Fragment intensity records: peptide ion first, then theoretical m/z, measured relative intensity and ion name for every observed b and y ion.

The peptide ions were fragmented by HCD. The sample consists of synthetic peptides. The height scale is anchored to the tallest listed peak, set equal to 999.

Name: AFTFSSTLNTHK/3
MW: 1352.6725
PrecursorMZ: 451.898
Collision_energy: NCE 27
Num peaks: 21
147.113 76 y(1)
219.113 449 b(2)
284.172 111 y(2)
306.677 55 y(5)²⁺
320.160 73 b(3)
357.201 45 y(6)²⁺
385.219 110 y(3)
400.717 76 y(7)²⁺
444.233 372 y(8)²⁺
467.229 7 b(4)
499.262 376 y(4)
517.767 438 y(9)²⁺
568.291 680 y(10)²⁺
604.291 9 b(11)²⁺
612.346 225 y(5)
641.825 69 y(11)²⁺
713.394 182 y(6)
742.341 13 b(7)
800.426 295 y(7)
887.458 999 y(8)
1034.526 75 y(9)

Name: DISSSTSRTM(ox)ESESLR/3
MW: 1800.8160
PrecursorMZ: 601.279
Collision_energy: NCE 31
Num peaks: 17
175.119 45 y(1)
229.118 228 b(2)
288.203 4 y(2)
316.150 43 b(3)
375.235 36 y(3)
403.182 3 b(4)
490.214 2 b(5)
504.278 7 y(4)
562.772 12 y(9)²⁺
591.310 33 y(5)
606.288 63 y(10)²⁺
656.812 87 y(11)²⁺
700.328 193 y(12)²⁺
720.352 17 y(6)
743.844 240 y(13)²⁺
787.360 999 y(14)²⁺
968.435 8 y(8)

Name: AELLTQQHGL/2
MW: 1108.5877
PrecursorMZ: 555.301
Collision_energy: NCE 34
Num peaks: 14
132.102 35 y(1)
189.123 14 y(2)
201.087 999 b(2)
314.171 405 b(3)
326.182 496 y(3)
342.177 13 y(6)²⁺
398.719 18 y(7)²⁺
427.255 27 b(4)
454.241 131 y(4)
528.303 9 b(5)
582.299 105 y(5)
683.347 795 y(6)
796.431 449 y(7)
909.515 251 y(8)

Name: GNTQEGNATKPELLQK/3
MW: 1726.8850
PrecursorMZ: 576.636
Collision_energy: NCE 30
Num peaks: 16
147.113 397 y(1)
172.072 337 b(2)
273.119 200 b(3)
275.171 116 y(2)
364.221 133 y(6)²⁺
388.255 70 y(3)
428.269 75 y(7)²⁺
478.792 48 y(8)²⁺
501.340 84 y(4)
599.843 660 y(11)²⁺
664.364 999 y(12)²⁺
727.435 754 y(6)
728.394 495 y(13)²⁺
778.918 398 y(14)²⁺
855.530 71 y(7)
1027.615 45 y(9)

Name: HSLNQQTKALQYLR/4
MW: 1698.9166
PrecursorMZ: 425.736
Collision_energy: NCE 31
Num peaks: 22
175.119 664 y(1)
225.098 433 b(2)
226.616 73 b(4)²⁺
288.203 401 y(2)
290.166 162 y(4)²⁺
290.646 116 b(5)²⁺
338.182 337 b(3)
417.226 80 b(11)³⁺
446.274 97 y(7)²⁺
451.266 999 y(3)
452.225 280 b(4)
469.246 275 b(8)²⁺
496.798 211 y(8)²⁺
504.765 145 b(9)²⁺
560.827 28 y(9)²⁺
579.325 345 y(4)
692.409 185 y(5)
708.342 41 b(6)
763.446 459 y(6)
809.390 49 b(7)
891.541 82 y(7)
992.589 36 y(8)

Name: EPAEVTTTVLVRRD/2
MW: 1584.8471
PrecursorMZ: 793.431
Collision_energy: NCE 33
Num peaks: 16
134.045 11 y(1)
227.103 21 b(2)
290.146 40 y(2)
298.140 45 b(3)
427.182 24 b(4)
526.251 27 b(5)
530.809 23 y(9)²⁺
580.343 156 y(10)²⁺
644.865 29 y(11)²⁺
680.383 76 y(12)²⁺
726.912 239 b(13)²⁺
728.910 999 y(13)²⁺
858.516 22 y(7)
959.563 28 y(8)
1060.611 58 y(9)
1159.679 26 y(10)

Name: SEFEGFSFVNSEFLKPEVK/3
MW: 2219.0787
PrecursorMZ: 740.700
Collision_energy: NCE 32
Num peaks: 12
147.113 335 y(1)
217.082 903 b(2)
246.181 321 y(2)
364.150 229 b(3)
472.277 999 y(4)
495.287 175 y(8)²⁺
600.372 270 y(5)
762.409 308 y(13)²⁺
864.454 442 y(15)²⁺
1076.599 251 y(9)
1190.642 330 y(10)
1289.710 230 y(11)

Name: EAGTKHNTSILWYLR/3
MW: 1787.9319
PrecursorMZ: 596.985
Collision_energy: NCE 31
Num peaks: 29
175.119 104 y(1)
201.087 56 b(2)
288.203 69 y(2)
319.176 37 y(4)²⁺
369.680 24 b(7)²⁺
375.719 52 y(5)²⁺
420.204 41 b(8)²⁺
451.266 393 y(3)
463.720 81 b(9)²⁺
520.262 63 b(10)²⁺
576.804 27 b(11)²⁺
624.310 8 b(6)
637.346 999 y(4)
651.851 74 y(10)²⁺
669.844 8 b(12)²⁺
715.899 22 y(11)²⁺
738.353 8 b(7)
750.430 843 y(5)
766.423 19 y(12)²⁺
794.933 179 y(13)²⁺
830.452 64 y(14)²⁺
863.514 243 y(6)
926.433 31 b(9)
950.546 255 y(7)
1039.517 26 b(10)
1051.594 65 y(8)
1152.601 9 b(11)
1165.636 44 y(9)
1302.695 19 y(10)

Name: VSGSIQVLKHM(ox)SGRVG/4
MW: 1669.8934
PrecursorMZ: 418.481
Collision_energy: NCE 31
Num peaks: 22
175.108 48 y(2)
187.108 215 b(2)
244.129 42 b(3)
331.161 51 b(4)
380.182 510 y(7)²⁺
388.230 137 y(4)
409.892 44 y(11)³⁺
444.245 634 b(5)
447.587 79 y(12)³⁺
475.262 610 y(5)
476.598 102 y(13)³⁺
495.605 148 y(14)³⁺
524.616 221 y(15)³⁺
550.306 999 y(10)²⁺
614.335 920 y(11)²⁺
622.298 288 y(6)
670.877 305 y(12)²⁺
671.372 179 b(7)
714.393 165 y(13)²⁺
742.904 83 y(14)²⁺
759.357 356 y(7)
1000.536 105 y(9)